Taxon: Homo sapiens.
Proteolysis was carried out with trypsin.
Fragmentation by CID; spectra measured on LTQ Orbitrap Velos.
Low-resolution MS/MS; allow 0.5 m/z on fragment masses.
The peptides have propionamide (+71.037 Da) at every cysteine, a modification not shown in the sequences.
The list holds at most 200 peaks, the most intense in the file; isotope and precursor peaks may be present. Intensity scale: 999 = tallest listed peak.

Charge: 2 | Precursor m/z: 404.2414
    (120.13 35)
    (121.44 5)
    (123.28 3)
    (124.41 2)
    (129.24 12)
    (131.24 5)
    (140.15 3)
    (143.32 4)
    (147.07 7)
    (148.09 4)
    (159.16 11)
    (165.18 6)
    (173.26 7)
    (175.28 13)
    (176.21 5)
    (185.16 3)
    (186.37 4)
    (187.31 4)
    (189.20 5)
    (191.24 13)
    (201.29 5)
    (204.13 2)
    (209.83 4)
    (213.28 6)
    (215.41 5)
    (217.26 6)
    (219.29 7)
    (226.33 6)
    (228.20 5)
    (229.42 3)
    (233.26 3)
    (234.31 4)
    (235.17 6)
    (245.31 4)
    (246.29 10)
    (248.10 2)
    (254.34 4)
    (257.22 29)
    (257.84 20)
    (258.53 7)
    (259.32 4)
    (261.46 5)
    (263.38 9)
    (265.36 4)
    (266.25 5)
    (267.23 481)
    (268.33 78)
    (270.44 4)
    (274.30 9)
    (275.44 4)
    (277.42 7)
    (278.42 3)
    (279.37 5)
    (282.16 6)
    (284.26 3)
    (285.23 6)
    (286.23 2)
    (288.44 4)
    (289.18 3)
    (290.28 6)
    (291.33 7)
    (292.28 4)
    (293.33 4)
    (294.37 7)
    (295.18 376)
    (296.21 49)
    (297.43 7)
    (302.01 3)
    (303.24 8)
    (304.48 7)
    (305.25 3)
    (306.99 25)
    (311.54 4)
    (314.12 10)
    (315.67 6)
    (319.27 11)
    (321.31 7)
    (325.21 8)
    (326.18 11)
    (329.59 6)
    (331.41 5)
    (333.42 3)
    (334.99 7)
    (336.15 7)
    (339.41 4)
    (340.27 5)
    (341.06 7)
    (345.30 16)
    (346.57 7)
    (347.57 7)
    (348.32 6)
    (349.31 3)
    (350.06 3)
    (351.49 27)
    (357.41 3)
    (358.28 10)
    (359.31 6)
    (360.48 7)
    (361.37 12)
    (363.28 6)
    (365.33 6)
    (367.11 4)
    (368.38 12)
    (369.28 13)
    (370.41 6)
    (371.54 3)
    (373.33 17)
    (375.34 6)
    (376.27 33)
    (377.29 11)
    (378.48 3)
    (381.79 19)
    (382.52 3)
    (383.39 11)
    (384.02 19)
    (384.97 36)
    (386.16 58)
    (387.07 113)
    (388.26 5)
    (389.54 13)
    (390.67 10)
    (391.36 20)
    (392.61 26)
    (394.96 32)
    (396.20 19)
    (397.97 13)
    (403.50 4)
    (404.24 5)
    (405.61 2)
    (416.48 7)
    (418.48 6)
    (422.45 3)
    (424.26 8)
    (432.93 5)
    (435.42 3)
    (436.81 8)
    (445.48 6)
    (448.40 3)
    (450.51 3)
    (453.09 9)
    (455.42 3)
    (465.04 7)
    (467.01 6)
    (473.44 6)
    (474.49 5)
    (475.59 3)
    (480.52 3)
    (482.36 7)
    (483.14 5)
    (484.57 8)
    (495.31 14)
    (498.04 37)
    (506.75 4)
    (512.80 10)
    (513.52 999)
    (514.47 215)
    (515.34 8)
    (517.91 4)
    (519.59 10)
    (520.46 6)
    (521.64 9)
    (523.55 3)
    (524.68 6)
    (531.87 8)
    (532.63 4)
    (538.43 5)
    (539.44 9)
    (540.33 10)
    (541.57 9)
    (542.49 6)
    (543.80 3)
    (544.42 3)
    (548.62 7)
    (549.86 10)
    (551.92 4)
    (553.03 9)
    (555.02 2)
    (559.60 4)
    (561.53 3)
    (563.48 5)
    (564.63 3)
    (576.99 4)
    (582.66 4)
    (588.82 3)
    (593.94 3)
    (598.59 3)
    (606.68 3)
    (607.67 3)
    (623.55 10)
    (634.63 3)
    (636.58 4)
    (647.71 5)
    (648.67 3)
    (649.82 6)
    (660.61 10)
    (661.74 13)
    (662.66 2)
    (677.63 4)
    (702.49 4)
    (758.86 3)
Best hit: FFPGLVK, probability 80%
Peak annotations: y5 2+ 257.22, a2 267.23, b2 295.18, y5 513.52, y5 M+1 514.47